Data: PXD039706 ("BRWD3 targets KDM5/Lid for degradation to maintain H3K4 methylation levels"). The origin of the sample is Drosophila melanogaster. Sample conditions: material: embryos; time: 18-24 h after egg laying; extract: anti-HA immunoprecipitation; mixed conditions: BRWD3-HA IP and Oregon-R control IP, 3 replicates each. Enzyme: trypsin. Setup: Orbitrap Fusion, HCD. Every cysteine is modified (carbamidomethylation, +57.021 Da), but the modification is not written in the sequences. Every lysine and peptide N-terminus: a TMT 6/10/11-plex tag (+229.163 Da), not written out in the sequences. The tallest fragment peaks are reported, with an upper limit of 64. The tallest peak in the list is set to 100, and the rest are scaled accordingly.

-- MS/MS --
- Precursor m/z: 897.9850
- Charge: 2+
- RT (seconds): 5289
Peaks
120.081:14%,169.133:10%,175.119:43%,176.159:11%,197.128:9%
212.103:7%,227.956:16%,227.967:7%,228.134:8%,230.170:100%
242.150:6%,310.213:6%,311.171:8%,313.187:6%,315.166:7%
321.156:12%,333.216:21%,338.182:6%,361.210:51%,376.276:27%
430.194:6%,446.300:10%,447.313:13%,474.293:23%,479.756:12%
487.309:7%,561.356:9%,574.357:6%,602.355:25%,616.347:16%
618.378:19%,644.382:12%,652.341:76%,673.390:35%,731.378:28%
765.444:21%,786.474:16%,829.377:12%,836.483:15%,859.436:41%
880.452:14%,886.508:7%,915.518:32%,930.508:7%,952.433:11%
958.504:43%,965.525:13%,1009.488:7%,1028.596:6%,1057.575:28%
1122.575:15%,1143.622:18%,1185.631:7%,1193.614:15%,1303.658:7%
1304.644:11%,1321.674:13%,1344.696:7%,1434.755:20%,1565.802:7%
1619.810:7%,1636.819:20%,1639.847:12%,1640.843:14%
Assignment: MIQALELDSNLYR
Estimated confidence: 0.99
Close rivals: none
Elemental formula: C76[13C]4H132N19[15N]O24S | Theoretical neutral mass: 1793.9549 Da | Error: +0.3 ppm | Explained intensity: 56% | Backbone bonds with an ion: 11 of 12 | Observed mass: 1793.955 Da
Fragment assignments:
  175.119 y1
  338.182 y2
  652.341 y5
  880.452 y7
  1009.488 y8
  1122.575 y9
  1193.614 y10
  1321.674 y11
  1434.755 y12
  361.210 b1
  474.293 b2
  602.355 b3
  673.390 b4
  786.474 b5
  915.518 b6
  1028.596 b7
  1143.622 b8
  1344.696 b10
  321.156 y2-NH3
  1303.658 y11-H2O
  1304.644 y11-NH3
  333.216 a1
  446.300 a2
  574.357 a3
  228.134 int(NL)
  242.150 int(IQ)
  313.187 int(IQA)
  315.166 int(SNL)
  430.194 int(LDSN)
  230.170 tag ion